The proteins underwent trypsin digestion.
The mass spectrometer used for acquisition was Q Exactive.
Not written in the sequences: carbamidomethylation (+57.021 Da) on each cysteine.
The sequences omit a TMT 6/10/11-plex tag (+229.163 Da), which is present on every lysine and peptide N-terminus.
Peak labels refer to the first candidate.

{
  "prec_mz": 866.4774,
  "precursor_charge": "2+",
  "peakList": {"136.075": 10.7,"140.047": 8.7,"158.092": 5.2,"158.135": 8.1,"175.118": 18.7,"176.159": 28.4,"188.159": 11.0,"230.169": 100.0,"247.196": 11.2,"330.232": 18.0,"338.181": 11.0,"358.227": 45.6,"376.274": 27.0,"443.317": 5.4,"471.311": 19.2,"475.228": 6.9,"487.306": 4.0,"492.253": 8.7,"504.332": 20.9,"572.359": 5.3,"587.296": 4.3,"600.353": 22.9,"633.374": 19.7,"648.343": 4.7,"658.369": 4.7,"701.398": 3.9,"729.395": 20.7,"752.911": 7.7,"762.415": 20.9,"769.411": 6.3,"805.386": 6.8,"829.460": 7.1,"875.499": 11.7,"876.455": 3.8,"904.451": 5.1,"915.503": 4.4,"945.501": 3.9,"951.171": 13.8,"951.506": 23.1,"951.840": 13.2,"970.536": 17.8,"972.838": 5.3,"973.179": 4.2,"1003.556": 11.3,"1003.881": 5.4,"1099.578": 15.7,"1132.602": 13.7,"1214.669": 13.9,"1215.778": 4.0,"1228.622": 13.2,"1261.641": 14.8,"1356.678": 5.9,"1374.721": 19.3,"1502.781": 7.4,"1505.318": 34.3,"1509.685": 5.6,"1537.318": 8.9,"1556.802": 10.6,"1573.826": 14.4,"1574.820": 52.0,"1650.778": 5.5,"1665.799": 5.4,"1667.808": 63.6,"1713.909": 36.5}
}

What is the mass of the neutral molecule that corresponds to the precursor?
From (m/z − 1.00728) × 2 we get 1730.940 Da.

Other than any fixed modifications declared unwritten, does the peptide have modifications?
None.

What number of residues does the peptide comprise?
10 amino acid residues.

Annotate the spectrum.
mz,ion
376.27,y(1)
504.33,y(2)
633.37,y(3)
762.42,y(4)
875.50,y(5)
1003.56,y(6)
1132.60,y(7)
1261.64,y(8)
1374.72,y(9)
358.23,b(1)
471.31,b(2)
600.35,b(3)
729.40,b(4)
970.54,b(6)
1099.58,b(7)
1228.62,b(8)
1356.68,b(9)
487.31,y(2)-NH3
330.23,a(1)
443.32,a(2)
572.36,a(3)
701.40,a(4)
230.17,whole tag

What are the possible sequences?
QLEEQIEEQK
Estimated confidence: 99%